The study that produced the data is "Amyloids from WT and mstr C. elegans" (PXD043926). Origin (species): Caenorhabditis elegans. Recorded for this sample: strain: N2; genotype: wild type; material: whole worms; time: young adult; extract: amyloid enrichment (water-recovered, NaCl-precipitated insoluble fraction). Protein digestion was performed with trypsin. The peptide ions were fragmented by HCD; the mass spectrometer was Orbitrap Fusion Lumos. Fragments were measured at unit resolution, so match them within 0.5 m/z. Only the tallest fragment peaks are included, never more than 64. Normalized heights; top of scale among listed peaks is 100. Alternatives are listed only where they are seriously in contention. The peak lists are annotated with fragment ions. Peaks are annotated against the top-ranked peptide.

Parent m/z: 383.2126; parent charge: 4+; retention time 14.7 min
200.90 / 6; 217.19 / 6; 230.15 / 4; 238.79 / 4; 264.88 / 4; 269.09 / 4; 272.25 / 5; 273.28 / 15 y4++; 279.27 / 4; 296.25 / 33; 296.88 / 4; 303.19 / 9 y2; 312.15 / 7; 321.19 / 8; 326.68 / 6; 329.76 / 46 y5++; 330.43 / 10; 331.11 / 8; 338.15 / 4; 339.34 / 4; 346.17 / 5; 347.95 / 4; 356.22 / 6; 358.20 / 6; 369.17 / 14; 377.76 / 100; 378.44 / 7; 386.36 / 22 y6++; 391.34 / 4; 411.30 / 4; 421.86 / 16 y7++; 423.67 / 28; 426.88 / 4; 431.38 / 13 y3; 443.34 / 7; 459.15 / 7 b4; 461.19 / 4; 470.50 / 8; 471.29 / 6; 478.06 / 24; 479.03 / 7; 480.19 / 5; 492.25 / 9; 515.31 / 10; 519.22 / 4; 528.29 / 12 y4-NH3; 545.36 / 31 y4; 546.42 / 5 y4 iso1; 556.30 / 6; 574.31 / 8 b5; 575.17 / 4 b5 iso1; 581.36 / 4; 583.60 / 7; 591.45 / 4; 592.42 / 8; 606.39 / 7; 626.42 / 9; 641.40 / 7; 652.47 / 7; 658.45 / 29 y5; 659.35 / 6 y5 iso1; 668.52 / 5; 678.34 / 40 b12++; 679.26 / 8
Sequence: LSEEDNAILNKKR
Estimated confidence: 99%
Calculated monoisotopic mass: 1528.8209 Da
Precursor error: +0.2 ppm
Intensity explained: 37%
Source protein: Small ribosomal subunit protein eS8 (rps-8, P48156)
Observed mass: 1528.821 Da